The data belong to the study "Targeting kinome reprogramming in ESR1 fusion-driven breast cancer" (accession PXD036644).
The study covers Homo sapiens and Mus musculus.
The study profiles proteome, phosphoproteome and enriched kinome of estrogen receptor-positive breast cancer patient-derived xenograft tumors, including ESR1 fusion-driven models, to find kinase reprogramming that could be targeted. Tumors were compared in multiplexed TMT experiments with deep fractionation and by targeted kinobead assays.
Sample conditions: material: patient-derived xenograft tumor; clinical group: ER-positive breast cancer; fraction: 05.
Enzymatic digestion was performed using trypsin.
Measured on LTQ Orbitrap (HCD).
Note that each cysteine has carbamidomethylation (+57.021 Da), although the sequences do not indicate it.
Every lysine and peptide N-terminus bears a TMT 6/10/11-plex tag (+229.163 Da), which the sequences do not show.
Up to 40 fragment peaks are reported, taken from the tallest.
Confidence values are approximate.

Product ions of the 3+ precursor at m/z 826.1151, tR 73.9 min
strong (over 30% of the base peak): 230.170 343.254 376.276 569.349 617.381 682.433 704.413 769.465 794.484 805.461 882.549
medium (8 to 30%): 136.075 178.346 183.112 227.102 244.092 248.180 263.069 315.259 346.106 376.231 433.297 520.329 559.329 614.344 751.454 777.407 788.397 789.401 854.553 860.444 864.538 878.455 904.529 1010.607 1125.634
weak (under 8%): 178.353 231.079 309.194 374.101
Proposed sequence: IPEISIQDM(+15.99)TAQVTSPSGK
How sure: firm, 99%
Chemical formula: C101[13C]8H184N24[15N]2O36S
Theoretical neutral mass: 2475.3296 Da
Error: -2.5 ppm
Explained intensity: 79%
Peaks accounted for: 227.102 = PE internal, 230.170 = cleaved tag, 244.092 = QD internal, 263.069 = DM(+15.99) internal, 309.194 = y4^2+, 315.259 = a1, 343.254 = b1, 376.276 = y1, 433.297 = y2, 520.329 = y3, 569.349 = b3, 617.381 = y4, 682.433 = b4, 704.413 = y5, 751.454 = b5-H2O, 769.465 = b5, 805.461 = y6, 854.553 = a6, 864.538 = b6-H2O, 882.549 = b6, 904.529 = y7, 1010.607 = b7, 1125.634 = b8